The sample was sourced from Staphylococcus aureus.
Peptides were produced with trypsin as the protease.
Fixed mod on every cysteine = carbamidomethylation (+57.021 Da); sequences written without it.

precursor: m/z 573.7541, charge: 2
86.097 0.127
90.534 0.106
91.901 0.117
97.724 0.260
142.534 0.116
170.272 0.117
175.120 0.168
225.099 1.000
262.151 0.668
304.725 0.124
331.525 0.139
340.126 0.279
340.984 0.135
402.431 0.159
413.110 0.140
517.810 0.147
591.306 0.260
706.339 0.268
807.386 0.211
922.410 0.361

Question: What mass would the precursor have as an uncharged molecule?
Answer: Subtract 1.00728 from the m/z and multiply the result by 2: 1145.494 Da.

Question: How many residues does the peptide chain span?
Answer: It contains 10 residues.

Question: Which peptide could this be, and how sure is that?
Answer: {"SHDTN[Deamidated]TIDSR": "very high, 98%"}

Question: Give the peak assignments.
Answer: 175.12 -> y1; 262.15 -> y2; 591.31 -> y5; 706.34 -> y6; 807.39 -> y7; 922.41 -> y8; 225.10 -> b2; 340.13 -> b3; 86.10 -> immonium L/I

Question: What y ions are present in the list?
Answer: y1, y2, y5, y6, y7 and y8.

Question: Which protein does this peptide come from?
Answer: Probable quinol oxidase subunit 3 (qoxC, Q99V38), residues 2 to 11.

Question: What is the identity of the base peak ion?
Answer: Ion b2 is the peak at m/z 225.099: the first 2 residues (SH), charge 1+.